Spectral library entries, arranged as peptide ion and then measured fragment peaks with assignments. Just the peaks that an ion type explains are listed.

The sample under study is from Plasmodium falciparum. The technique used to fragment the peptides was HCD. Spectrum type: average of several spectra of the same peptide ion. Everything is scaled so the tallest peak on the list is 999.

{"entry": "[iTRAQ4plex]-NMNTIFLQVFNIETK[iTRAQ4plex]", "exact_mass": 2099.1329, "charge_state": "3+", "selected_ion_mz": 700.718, "mz": [145.108, 200.140, 228.135, 242.150, 261.160, 262.119, 291.216, 389.218, 392.264, 503.297, 504.238, 521.306, 587.275, 605.285, 634.391, 718.369, 748.434, 865.438, 895.504, 978.524, 994.573, 1106.580], "relInt": [206, 210, 181, 252, 161, 189, 774, 139, 639, 289, 170, 539, 340, 576, 301, 882, 366, 999, 492, 245, 191, 197], "annotation": ["whole tag", "QV-CO internal", "QV internal", "LQ internal", "y3++", "FN internal", "y1+", "FLQ internal", "y2+", "y3-H2O+", "b3+", "y3+", "b4-H2O+", "b4+", "y4+", "b5+", "y5+", "b6+", "y6+", "b7+", "y7+", "b8+"]}
Probability: 0.99

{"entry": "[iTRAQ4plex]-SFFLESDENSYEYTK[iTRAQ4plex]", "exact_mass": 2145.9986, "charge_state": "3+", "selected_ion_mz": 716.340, "mz": [102.055, 136.076, 145.108, 202.083, 203.068, 232.142, 245.078, 265.120, 291.217, 293.115, 379.213, 392.265, 498.287, 526.282, 555.330, 611.372, 639.367, 666.363, 684.374, 768.411, 847.438, 970.471], "relInt": [197, 999, 167, 128, 85, 89, 88, 114, 826, 87, 184, 823, 220, 580, 569, 79, 333, 155, 328, 278, 145, 158], "annotation": ["immonium E", "immonium Y", "whole tag", "NS internal", "SD internal", "b1+", "DE internal", "YT internal", "y1+", "YE internal", "b2+", "y2+", "a3+", "b3+", "y3+", "a4+", "b4+", "y4-H2O+", "y4+", "b5+", "y5+", "b7+"]}
Probability: 0.99

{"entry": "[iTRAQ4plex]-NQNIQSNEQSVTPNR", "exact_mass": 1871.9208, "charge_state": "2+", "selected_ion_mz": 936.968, "mz": [145.109, 175.119, 259.152, 386.214, 387.212, 470.234, 473.258, 484.226, 487.262, 501.253, 586.341, 614.338, 673.362, 742.397, 801.420, 927.957, 928.459, 928.955, 930.466], "relInt": [194, 182, 160, 586, 180, 92, 159, 112, 631, 999, 455, 734, 294, 336, 197, 118, 286, 362, 95], "annotation": ["whole tag", "y1+", "b1+", "y3+", "b2+", "y4-NH3+", "a3+", "b3-NH3+", "y4+", "b3+", "a4+", "b4+", "y6+", "b5+", "y7+", "p-H2O++", "p-NH3++", "p-NH3++ 13C", "y8+"]}
Probability: 0.99

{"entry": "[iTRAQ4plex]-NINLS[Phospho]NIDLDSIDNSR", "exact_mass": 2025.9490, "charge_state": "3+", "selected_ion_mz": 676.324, "mz": [145.108, 175.119, 183.112, 201.124, 229.119, 259.152, 376.195, 486.280, 491.222, 599.365, 604.306, 668.386, 691.338, 782.430, 806.365, 895.506, 919.446, 1010.543, 1034.474], "relInt": [160, 326, 150, 473, 334, 367, 760, 670, 717, 307, 362, 176, 999, 730, 902, 140, 400, 354, 436], "annotation": ["whole tag", "y1+", "SI-H2O internal", "SI internal", "ID internal", "b1+", "y3+", "b3+", "y4+", "b4+", "y5+", "b5-H3PO4+", "y6+", "b6-H3PO4+", "y7+", "b7-H3PO4+", "y8+", "b8-H3PO4+", "y9+"]}
Probability: 0.99